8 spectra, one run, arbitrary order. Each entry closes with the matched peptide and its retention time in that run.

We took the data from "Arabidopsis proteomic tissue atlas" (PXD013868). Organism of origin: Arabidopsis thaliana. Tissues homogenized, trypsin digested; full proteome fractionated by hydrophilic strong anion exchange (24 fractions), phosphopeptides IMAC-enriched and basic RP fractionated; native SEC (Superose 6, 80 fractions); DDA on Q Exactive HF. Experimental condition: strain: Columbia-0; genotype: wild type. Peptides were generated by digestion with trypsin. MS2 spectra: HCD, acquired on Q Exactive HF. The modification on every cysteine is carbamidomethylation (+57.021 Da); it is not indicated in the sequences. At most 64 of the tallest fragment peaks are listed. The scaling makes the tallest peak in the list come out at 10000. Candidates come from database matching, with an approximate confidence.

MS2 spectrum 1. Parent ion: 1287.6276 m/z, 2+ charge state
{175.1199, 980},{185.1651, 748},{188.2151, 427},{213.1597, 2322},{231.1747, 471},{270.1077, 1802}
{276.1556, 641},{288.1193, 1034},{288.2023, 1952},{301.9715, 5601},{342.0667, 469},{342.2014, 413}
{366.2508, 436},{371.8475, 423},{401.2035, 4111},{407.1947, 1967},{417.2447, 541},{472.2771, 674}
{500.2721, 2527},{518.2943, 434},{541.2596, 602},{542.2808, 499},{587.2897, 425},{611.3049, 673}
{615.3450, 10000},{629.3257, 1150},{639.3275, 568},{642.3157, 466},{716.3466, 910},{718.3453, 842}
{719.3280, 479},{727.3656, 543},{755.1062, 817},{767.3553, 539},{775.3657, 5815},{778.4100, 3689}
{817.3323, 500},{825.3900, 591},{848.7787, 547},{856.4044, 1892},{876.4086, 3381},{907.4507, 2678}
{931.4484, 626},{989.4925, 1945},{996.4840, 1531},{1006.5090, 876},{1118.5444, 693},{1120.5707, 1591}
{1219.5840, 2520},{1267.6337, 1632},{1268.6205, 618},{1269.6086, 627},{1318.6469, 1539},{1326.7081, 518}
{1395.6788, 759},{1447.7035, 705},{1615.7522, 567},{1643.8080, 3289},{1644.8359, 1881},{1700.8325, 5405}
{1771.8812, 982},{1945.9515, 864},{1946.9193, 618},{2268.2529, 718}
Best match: ASELVESSAGPVEVTELTGPDVMEK
Confidence in the match: firm
Ion assignments: 775.37 (y7), 1700.83 (y16), 401.20 (b4), 876.41 (y8), 1643.81 (y15), 500.27 (b5), 1219.58 (y11), 213.16 (internal LV), 407.19 (y3), 989.49 (y9), 856.40 (b9-18), 270.11 (b3-18), 1318.65 (y12), 629.33 (b6), 288.12 (b3), 1771.88 (y17), 716.35 (b7), 1945.95 (y19), 718.35 (y6), 185.17 (internal LV-28), 1447.70 (y13), 1118.54 (y10), 472.28 (a5), 611.30 (b6-18), 276.16 (y2), 931.45 (b10), 342.20 (internal ELV)
Retention time: 88.8 min

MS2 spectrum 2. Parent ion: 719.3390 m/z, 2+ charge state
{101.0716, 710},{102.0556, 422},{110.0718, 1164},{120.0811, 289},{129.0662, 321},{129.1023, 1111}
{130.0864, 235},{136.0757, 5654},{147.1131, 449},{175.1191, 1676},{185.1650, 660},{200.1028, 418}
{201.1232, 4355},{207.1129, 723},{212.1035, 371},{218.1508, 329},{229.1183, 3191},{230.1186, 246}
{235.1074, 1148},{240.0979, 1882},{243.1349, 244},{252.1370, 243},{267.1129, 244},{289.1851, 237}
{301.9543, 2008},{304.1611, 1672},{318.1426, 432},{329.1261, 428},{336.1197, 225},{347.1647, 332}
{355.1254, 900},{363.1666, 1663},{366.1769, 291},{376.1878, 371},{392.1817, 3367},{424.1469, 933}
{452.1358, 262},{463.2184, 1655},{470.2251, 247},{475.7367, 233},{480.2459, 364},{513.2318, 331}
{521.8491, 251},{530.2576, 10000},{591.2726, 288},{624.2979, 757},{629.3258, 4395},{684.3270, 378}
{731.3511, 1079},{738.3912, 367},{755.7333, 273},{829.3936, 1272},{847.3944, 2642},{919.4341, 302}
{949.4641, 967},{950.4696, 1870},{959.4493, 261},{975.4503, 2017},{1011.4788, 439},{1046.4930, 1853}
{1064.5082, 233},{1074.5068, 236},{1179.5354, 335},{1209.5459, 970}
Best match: DIYAQW(+31.99)VPEER
Confidence in the match: good
Ion assignments: 530.26 (y4), 136.08 (imm. Y), 629.33 (y5), 201.12 (a2), 392.18 (b3), 229.12 (b2), 847.39 (y6), 975.45 (y7), 1046.49 (y8), 175.12 (y1), 304.16 (y2), 363.17 (internal YAQ), 463.22 (b4), 235.11 (internal YA), 1209.55 (y9), 207.11 (internal YA-28), 101.07 (imm. Q), 318.14 (internal W(+31.99)V), 102.06 (imm. E), 200.10 (internal AQ), 513.23 (y4-17), 591.27 (b5)
Retention time: 61.3 min

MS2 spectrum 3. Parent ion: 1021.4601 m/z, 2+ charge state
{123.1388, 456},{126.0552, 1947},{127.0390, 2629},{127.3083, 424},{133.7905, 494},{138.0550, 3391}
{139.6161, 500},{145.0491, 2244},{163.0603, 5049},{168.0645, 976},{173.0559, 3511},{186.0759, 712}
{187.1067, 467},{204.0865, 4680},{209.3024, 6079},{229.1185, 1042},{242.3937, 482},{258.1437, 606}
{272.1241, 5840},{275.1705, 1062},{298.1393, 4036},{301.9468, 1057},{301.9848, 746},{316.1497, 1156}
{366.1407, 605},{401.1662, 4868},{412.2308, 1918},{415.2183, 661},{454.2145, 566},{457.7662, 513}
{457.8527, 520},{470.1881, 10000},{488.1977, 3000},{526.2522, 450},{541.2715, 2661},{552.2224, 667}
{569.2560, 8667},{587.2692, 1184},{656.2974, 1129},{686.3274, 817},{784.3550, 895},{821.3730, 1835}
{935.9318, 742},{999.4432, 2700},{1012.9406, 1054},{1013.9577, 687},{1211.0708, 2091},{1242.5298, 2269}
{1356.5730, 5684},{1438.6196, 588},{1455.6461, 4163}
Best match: (+43.01)-EVESVVNDQSQQDEHQK
Confidence in the match: good
Ion assignments: 470.19 (b4-18), 569.26 (b5-18), 272.12 (b2), 1356.57 (y11), 401.17 (b3), 1455.65 (y12), 298.14 (internal VES-18), 173.06 (b1), 488.20 (b4), 999.44 (y8), 541.27 (y4), 1242.53 (y10), 412.23 (y3), 821.37 (y14^2), 587.27 (b5), 316.15 (internal VES), 656.30 (y5), 275.17 (y2), 1012.94 (precursor-17^2), 229.12 (internal VE), 784.36 (y6), 686.33 (b6), 415.22 (internal VESV), 258.14 (y2-17), 1438.62 (y12-17), 187.11 (internal SV)
Retention time: 54.9 min

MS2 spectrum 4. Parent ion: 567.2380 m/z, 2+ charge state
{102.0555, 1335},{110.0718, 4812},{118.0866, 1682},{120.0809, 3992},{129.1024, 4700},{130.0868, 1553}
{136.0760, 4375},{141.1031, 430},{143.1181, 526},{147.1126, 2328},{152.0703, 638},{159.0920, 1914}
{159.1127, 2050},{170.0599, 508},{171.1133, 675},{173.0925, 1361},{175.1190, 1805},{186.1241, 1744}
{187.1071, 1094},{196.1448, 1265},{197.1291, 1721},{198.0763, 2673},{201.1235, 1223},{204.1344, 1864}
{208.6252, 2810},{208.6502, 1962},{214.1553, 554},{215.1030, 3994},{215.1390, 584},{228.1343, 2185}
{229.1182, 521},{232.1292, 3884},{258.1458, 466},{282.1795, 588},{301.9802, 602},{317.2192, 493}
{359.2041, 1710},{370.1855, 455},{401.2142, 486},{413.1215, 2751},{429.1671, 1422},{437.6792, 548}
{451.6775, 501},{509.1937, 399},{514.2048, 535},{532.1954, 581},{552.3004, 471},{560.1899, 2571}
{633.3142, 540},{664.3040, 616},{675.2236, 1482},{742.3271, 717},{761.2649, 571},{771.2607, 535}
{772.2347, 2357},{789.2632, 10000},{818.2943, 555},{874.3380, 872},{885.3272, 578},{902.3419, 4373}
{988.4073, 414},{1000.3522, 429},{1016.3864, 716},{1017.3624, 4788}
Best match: CDHFN(+0.98)NLNV
Confidence in the match: good
Ion assignments: 789.26 (b6), 110.07 (imm. H), 902.34 (b7), 215.10 (y2-17), 120.08 (imm. F), 232.13 (y2), 413.12 (b3), 560.19 (b4), 772.23 (b6-17), 228.13 (internal NL), 118.09 (y1), 675.22 (b5), 1016.39 (b8), 532.20 (a4), 885.33 (b7-17), 761.26 (a6), 771.26 (b6-18), 514.20 (internal HFN(+0.98)N), 451.68 (b7^2)
Retention time: 64.5 min

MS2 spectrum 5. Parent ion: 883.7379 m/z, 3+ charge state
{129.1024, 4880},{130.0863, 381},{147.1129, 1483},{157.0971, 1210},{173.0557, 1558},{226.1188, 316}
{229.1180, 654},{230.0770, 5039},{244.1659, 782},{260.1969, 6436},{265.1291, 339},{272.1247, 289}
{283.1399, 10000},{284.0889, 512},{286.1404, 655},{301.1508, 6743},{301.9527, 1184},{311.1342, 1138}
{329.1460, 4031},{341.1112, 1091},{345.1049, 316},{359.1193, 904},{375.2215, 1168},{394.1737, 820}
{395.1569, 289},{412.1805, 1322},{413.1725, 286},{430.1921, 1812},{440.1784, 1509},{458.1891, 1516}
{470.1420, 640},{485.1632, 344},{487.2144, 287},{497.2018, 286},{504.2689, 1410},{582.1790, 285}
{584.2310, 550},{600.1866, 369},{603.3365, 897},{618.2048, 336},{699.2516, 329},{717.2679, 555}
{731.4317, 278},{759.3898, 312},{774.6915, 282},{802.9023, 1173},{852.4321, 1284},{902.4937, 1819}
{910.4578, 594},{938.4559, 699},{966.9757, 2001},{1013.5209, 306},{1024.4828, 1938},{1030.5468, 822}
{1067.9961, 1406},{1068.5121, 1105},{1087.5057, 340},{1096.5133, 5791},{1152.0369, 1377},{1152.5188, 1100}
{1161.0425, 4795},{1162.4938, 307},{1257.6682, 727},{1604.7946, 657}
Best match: GDGVEGSN(+0.98)GGDVSMENLQGNKVEDLK
Confidence in the match: firm
Ion assignments: 301.15 (a4), 260.20 (y2), 1096.51 (y21^2), 230.08 (b3), 129.10 (y1-18), 1161.04 (y22^2), 329.15 (b4), 966.98 (y18^2), 1024.48 (y19^2), 902.49 (y8), 430.19 (a5), 173.06 (b2), 458.19 (b5), 440.18 (b5-18), 147.11 (y1), 504.27 (y4), 1068.00 (y20^2), 1152.04 (y22-18^2), 852.43 (y15^2), 157.10 (internal GV), 802.90 (y14^2), 375.22 (y3), 311.13 (b4-18), 1152.52 (y22-17^2), 603.34 (y5), 1030.55 (y9), 1257.67 (y11), 938.46 (y17^2), 1604.79 (y14), 286.14 (internal GVE), 229.12 (internal VE), 717.27 (b8), 584.23 (b7-18), 130.09 (y1-17), 1087.51 (y21-18^2), 699.25 (b8-18), 345.10 (internal N(+0.98)GGD), 759.39 (y13^2), 1013.52 (y9-17), 272.12 (internal DGV), 497.20 (b6-18), 731.43 (y6)
Retention time: 64.9 min

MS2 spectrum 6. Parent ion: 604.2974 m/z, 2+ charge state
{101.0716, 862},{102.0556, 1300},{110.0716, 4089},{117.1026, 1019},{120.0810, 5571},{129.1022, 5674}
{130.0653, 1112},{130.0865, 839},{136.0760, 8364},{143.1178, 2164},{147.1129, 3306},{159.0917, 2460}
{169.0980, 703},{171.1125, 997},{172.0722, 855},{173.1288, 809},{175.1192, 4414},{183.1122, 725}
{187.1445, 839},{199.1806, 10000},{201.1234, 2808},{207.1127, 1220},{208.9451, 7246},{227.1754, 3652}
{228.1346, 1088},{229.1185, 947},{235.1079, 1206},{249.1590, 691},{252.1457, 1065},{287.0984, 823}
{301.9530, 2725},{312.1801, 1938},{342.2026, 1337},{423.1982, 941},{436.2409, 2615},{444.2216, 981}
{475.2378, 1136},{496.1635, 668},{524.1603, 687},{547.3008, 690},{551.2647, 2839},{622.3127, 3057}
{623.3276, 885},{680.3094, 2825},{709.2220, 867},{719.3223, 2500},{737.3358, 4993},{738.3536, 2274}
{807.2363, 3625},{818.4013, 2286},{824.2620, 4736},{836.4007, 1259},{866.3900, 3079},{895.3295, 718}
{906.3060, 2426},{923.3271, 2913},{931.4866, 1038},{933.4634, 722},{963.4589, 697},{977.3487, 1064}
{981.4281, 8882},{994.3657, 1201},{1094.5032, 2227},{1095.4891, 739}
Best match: ILDWEN(+0.98)TSTK
Confidence in the match: firm
Ion assignments: 199.18 (a2), 129.10 (y1-18), 227.18 (b2), 147.11 (y1), 866.39 (y7), 551.26 (y5), 680.31 (y6), 436.24 (y4), 159.09 (imm. W), 1094.50 (y9), 342.20 (b3), 102.06 (imm. E), 130.09 (y1-17)
Retention time: 64.7 min

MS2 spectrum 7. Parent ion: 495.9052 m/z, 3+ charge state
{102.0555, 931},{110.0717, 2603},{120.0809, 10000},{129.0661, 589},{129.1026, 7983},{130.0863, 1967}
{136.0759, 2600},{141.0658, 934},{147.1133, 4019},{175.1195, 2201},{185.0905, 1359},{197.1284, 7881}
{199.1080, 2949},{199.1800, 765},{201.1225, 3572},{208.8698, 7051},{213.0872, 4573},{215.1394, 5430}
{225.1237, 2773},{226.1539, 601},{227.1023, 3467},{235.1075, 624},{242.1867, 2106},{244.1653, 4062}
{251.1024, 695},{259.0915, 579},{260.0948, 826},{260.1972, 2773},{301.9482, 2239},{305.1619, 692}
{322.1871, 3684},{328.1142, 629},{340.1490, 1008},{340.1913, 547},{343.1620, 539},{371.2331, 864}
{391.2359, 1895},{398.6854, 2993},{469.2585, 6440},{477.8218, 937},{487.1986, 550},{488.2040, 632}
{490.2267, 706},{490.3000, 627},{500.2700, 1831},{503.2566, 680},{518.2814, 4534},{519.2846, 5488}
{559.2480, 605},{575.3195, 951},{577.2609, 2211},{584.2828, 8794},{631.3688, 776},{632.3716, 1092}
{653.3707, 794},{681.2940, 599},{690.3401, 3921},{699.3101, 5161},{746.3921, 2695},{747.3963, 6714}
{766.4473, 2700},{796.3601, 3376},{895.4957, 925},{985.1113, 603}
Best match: IKGEFDPDN(+0.98)FFR
Confidence in the match: firm
Ion assignments: 120.08 (imm. F), 584.28 (y4), 469.26 (y3), 699.31 (y5), 690.34 (b6), 322.19 (y2), 796.36 (y6), 398.69 (y6^2), 175.12 (y1), 242.19 (b2), 575.32 (b5), 102.06 (imm. E), 490.23 (precursor-17^3), 305.16 (y2-17), 328.11 (internal DPD), 681.29 (y5-18)
Retention time: 81.8 min

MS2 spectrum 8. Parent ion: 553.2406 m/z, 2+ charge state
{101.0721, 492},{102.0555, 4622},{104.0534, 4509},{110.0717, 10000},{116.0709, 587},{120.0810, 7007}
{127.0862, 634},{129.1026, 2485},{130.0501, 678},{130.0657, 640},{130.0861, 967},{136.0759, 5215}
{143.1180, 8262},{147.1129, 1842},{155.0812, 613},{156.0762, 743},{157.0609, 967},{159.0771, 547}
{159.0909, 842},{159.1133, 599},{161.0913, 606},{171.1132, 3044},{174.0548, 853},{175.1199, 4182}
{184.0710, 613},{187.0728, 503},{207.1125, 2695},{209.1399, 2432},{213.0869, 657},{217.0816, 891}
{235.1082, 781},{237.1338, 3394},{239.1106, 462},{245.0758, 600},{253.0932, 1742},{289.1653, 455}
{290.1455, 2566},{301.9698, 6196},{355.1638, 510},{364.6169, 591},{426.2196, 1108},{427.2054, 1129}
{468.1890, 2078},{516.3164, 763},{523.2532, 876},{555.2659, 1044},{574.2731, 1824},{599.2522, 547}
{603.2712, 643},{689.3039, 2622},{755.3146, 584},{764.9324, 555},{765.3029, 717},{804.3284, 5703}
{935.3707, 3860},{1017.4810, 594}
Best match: GLMDDFHDR
Confidence in the match: firm
Ion assignments: 110.07 (imm. H), 143.12 (a2), 120.08 (imm. F), 804.33 (y6), 104.05 (imm. M), 175.12 (y1), 935.37 (y7), 171.11 (b2), 689.30 (y5), 290.15 (y2), 468.19 (y7^2), 574.27 (y4), 253.09 (internal HD), 427.21 (y3)
Retention time: 61.4 min